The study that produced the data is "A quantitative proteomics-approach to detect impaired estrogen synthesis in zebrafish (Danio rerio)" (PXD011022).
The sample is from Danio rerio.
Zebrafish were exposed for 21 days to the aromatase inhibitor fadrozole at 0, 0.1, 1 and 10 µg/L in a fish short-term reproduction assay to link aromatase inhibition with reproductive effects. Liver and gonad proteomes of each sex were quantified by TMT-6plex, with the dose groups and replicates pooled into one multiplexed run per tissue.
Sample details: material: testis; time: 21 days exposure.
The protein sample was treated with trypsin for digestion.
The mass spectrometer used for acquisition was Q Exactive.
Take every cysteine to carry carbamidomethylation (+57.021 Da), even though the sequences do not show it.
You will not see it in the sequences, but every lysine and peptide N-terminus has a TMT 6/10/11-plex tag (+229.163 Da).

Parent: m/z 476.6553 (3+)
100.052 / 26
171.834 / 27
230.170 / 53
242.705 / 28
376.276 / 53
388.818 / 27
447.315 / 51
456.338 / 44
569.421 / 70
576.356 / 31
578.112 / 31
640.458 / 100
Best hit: LLLALVEAK, very strong, 99%
Calculated monoisotopic mass: 1426.9529 Da | Explained intensity: 74% | Bond coverage: 6 of 8 | From protein: Annexin (anxa2a, Q804G9) | Neutral mass: 1426.944 Da
Marked peaks:
230.17,cleaved tag
376.28,y1
447.32,y2
456.34,b2
569.42,b3
576.36,y3
640.46,b4